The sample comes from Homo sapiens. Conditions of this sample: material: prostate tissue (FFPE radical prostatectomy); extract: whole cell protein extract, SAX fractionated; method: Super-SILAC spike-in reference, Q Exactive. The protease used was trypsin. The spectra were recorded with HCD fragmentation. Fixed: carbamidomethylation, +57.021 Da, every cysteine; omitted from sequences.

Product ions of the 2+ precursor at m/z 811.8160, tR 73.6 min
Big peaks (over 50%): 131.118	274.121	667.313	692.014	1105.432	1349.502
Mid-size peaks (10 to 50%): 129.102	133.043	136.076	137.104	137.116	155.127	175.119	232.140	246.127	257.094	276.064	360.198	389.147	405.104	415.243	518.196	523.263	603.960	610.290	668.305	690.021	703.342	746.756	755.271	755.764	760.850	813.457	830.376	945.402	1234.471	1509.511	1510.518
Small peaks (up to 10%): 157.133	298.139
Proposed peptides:
#1 ICDECN(+0.98)YGSYQGR | confident, 99%
PTMs: deamidation on N6 | Calculated monoisotopic mass: 1621.6137 Da | Matched intensity: 61% | Bonds covered: 12 of 12 | Protein's organism: Homo sapiens | Observed mass: 1621.617 Da
Interpreted peaks:
y1 175.119
y2 232.140
y3 360.198
y4 523.263
y5 610.290
y6 667.313
y7 830.376
y8 945.402
y9 1105.432
y10 1234.471
y11 1349.502
y12(2+) 755.271
b2 274.121
b3 389.147
b4 518.196
y12-17(2+) 746.756
a2 246.127
int(CD) 276.064
int(CDE) 405.104
C(cam) immonium 133.043
Y immonium 136.076